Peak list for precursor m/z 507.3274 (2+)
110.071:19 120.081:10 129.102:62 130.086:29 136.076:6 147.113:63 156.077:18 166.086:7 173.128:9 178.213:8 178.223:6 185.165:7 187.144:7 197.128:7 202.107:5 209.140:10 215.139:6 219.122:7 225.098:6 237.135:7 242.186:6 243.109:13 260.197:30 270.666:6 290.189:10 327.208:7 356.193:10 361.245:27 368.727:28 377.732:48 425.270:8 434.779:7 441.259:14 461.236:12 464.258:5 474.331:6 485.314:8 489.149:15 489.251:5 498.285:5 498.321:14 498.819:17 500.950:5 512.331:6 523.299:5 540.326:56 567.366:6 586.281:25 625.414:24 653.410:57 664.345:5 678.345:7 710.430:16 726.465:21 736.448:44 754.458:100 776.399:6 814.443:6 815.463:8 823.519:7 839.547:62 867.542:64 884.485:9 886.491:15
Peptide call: RVGQVITIK
Probability: 99%
Other contenders: none in contention
Mods: none | Matched intensity: 71% | Protein: Acetyl-coenzyme A thioesterase (ACOT12, Q8WYK0) | Neutral mass: 1012.640 Da | Residues whose order the peaks leave open: R1-Q4
Peak annotations:
110.071 19 n/a
120.081 10 n/a
129.102 62 y1-H2O
130.086 29 y1-NH3
136.076 6 n/a
147.113 63 y1
156.077 18 n/a
166.086 7 n/a
173.128 9 n/a
178.213 8 n/a
178.223 6 n/a
185.165 7 n/a
187.144 7 int. IT-CO
197.128 7 int. IT-H2O
202.107 5 n/a
209.140 10 n/a
215.139 6 int. IT
219.122 7 n/a
225.098 6 n/a
237.135 7 n/a
242.186 6 y2-H2O
243.109 13 n/a
260.197 30 y2
270.666 6 b5 2+
290.189 10 n/a
327.208 7 b6 2+
356.193 10 n/a
361.245 27 y3
368.727 28 b7-H2O 2+
377.732 48 b7 2+
425.270 8 b8-H2O 2+
434.779 7 n/a
441.259 14 b4
461.236 12 n/a
464.258 5 n/a
474.331 6 y4
485.314 8 n/a
489.149 15 n/a
489.251 5 n/a
498.285 5 n/a
498.321 14 prec-H2O 2+
498.819 17 prec-NH3 2+
500.950 5 n/a
512.331 6 a5
523.299 5 b5-NH3
540.326 56 b5
567.366 6 n/a
586.281 25 n/a
625.414 24 a6
653.410 57 b6
664.345 5 n/a
678.345 7 n/a
710.430 16 n/a
726.465 21 a7
736.448 44 b7-H2O
754.458 100 b7
776.399 6 n/a
814.443 6 n/a
815.463 8 n/a
823.519 7 n/a
839.547 62 a8
867.542 64 b8
884.485 9 n/a
886.491 15 n/a

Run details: This one is from Homo sapiens. Sample conditions: extract: HLA-I bound peptides (immunoprecipitation). These are peptides measured without any protease digest. Spectra from Orbitrap Fusion Lumos, fragmentation method HCD.